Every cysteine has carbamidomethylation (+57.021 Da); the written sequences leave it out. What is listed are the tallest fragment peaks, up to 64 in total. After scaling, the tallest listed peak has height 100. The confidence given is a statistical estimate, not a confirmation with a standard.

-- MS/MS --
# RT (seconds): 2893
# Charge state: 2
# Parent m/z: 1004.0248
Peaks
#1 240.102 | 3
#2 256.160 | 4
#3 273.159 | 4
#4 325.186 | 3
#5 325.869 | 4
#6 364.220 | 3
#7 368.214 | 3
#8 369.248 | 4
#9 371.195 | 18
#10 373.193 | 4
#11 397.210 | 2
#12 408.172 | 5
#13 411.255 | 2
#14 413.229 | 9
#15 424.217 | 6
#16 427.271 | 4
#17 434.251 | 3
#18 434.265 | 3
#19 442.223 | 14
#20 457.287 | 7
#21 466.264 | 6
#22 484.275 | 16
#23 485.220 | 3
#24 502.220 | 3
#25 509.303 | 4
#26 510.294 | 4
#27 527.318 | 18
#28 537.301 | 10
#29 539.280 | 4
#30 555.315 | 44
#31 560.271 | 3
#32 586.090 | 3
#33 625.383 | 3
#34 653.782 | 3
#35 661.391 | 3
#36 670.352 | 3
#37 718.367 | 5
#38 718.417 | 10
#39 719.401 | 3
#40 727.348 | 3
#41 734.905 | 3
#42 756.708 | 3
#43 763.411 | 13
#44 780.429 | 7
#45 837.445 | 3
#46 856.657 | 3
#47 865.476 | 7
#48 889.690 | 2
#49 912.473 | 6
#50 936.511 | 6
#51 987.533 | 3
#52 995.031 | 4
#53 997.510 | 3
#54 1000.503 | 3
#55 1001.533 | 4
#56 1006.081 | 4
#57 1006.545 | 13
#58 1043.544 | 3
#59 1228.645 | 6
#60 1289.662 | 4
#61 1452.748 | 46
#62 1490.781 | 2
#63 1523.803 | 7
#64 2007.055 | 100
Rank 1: ALGELAPQGYAAFGNLSSLK - high
Modifications: none
Monoisotopic mass: 2006.0473 Da
Precursor mass error: -6.1 ppm
Explained intensity: 66%
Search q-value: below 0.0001
Source protein: Non-specific DNA-binding protein Dps/iron-binding ferritin-like antioxidant protein/ferroxidase (CCNA_02966, A0A0H3CBW7)
Observed mass: 2006.035 Da
Peak assignments:
2007.055 → parent
1452.748 → y(14)
555.315 → b(6)
371.195 → b(4)
527.318 → a(6)
484.275 → b(5)
763.411 → b(8)-NH3
718.417 → y(7)
537.301 → b(6)-H2O
1523.803 → y(15)
780.429 → b(8)
865.476 → y(8)
936.511 → y(9)
466.264 → b(5)-H2O
718.367 → y(14)-NH3(2+)
995.031 → parent-H2O(2+)
1289.662 → b(13)
434.265 → y(4)
1000.503 → b(10)
837.445 → b(9)
661.391 → y(6)

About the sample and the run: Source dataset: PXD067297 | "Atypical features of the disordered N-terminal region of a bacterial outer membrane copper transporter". The origin of the sample is Caulobacter vibrioides NA1000. Protease: trypsin. Analysis was carried out on timsTOF Pro.